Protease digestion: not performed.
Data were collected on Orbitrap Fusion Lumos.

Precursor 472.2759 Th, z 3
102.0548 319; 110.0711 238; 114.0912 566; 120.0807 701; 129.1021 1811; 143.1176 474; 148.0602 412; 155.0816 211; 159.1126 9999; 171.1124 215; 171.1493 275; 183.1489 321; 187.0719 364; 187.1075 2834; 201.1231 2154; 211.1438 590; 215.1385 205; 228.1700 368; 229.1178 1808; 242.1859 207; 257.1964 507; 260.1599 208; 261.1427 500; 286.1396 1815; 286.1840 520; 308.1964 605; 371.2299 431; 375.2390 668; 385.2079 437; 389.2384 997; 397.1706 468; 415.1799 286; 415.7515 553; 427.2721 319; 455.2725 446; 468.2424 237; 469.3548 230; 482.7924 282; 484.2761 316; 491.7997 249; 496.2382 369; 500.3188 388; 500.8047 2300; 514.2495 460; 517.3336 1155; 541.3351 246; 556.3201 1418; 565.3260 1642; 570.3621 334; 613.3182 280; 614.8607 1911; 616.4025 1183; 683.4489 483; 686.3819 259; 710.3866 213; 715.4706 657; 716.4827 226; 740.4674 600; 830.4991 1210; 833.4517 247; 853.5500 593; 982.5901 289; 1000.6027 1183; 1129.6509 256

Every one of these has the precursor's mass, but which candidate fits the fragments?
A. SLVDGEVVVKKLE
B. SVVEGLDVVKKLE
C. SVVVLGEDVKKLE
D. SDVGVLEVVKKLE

Choose B, SVVEGLDVVKKLE.

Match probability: 99%
Assignments: 159.1126 = a2 | 187.1075 = b2 | 500.8047 = y9(2+) | 201.1231 = internal VE-CO | 614.8607 = y11(2+) | 286.1396 = internal VEG | 229.1178 = internal VE | 565.3260 = y10(2+) | 556.3201 = y10-H2O(2+) | 830.4991 = y7 | 616.4025 = y5 | 1000.6027 = y9 | 517.3336 = y4 | 389.2384 = y3 | 715.4706 = y6 | 415.7515 = y7(2+) | 257.1964 = internal KK | 261.1427 = y2 | 143.1176 = internal GL-CO | 385.2079 = internal VVEG | 371.2299 = y3-H2O | 148.0602 = y1 | 228.1700 = internal VK | 187.0719 = internal EG | 102.0548 = imm(E) | 982.5901 = y9-H2O | 415.1799 = internal EGLD | 1129.6509 = y10 | 491.7997 = y9-H2O(2+) | 171.1124 = internal GL | 242.1859 = internal KL